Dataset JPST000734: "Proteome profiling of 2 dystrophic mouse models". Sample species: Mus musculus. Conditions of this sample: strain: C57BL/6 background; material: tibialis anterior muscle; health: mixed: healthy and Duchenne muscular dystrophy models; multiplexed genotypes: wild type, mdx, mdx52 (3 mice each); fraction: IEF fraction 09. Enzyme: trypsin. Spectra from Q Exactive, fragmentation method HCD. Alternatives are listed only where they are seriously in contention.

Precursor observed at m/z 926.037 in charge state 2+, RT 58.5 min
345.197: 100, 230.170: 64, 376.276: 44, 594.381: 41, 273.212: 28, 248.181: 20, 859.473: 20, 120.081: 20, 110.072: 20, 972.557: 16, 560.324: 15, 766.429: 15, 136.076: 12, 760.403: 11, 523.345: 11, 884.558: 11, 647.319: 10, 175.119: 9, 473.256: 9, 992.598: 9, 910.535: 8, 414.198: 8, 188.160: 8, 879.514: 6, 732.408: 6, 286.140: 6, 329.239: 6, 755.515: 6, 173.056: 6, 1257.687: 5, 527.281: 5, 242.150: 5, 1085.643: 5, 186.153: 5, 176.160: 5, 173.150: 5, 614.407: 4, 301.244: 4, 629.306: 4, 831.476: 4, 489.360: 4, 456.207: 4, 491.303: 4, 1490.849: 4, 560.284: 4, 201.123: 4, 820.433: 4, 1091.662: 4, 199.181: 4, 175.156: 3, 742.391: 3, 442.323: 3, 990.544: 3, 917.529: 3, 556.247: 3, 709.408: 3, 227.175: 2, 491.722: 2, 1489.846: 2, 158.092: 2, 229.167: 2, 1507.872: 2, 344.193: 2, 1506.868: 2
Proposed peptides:
1. [TMT6plex]-N[Deamidated]QSSLVLIGDAFK[TMT6plex]	0.99
Modified residues: a TMT 6/10/11-plex tag on the N-terminus, deamidation on N1 and a TMT 6/10/11-plex tag on K13; Chemical formula: C78[13C]8H141N17[15N]2O25; Intensity explained: 67%; Bonds covered: 12 of 12; From protein: Myomesin 2 (Myom2, Q14BI5); Position in protein: 1099-1111; Protein's organism: Mus musculus; Neutral mass: 1850.059 Da; Order taken from the database: none
Marked peaks: 120.081 -> immonium F, 173.056 -> GD internal, 199.181 -> LI-CO internal, 201.123 -> SL internal, 227.175 -> LI internal, 230.170 -> whole tag, 286.140 -> IGD internal, 345.197 -> b_1, 376.276 -> y_1, 473.256 -> b_2, 523.345 -> y_2, 560.284 -> b_3, 594.381 -> y_3, 629.306 -> b_4-H2O, 647.319 -> b_4, 709.408 -> y_4, 732.408 -> a_5, 742.391 -> b_5-H2O, 760.403 -> b_5, 766.429 -> y_5, 831.476 -> a_6, 859.473 -> b_6, 879.514 -> y_6, 917.529 -> precursor-NH3²⁺, 972.557 -> b_7, 992.598 -> y_7, 1085.643 -> b_8, 1091.662 -> y_8, 1257.687 -> b_10, 1489.846 -> y_12-NH3, 1506.868 -> y_12, 1507.872 -> y_12 13C